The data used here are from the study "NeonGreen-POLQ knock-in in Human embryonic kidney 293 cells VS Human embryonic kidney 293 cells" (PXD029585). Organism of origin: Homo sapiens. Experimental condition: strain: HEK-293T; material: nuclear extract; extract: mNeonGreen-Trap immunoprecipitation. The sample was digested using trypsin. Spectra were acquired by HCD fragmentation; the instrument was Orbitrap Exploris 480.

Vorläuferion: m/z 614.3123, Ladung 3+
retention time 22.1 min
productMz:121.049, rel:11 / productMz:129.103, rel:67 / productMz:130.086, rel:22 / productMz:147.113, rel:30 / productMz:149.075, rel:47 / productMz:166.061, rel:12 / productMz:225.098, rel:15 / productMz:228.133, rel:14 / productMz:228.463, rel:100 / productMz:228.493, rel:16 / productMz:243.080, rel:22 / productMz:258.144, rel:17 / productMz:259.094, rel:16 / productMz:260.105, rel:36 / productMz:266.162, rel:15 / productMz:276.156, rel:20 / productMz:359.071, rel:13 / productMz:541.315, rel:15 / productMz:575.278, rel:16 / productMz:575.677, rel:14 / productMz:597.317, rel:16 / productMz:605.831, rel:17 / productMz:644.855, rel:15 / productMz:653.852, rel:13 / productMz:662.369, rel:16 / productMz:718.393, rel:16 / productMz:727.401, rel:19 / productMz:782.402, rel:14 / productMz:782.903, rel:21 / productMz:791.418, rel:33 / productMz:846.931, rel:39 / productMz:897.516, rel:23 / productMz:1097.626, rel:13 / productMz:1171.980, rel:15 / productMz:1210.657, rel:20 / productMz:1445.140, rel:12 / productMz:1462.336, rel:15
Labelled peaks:
129.103 y(1)-H2O
846.931 y(14)-NH3++
260.105 b(2)
791.418 y(13)++
147.113 y(1)
897.516 y(7)
130.086 y(1)-NH3
243.080 b(2)-NH3
782.903 y(13)-NH3++
276.156 y(2)
1210.657 y(10)
605.831 y(10)++
258.144 y(2)-H2O
597.317 y(10)-NH3++
662.369 y(11)++
259.094 internal EE
266.162 internal KH
541.315 y(4)
228.133 internal LN
Peptide candidates:
1) MQEELNAQVEKHKEK (99%)
Monoisotopic mass: 1839.9149 Da
Backbone bonds with an ion: 7 of 14
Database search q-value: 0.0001
Precursor neutral mass: 1839.915 Da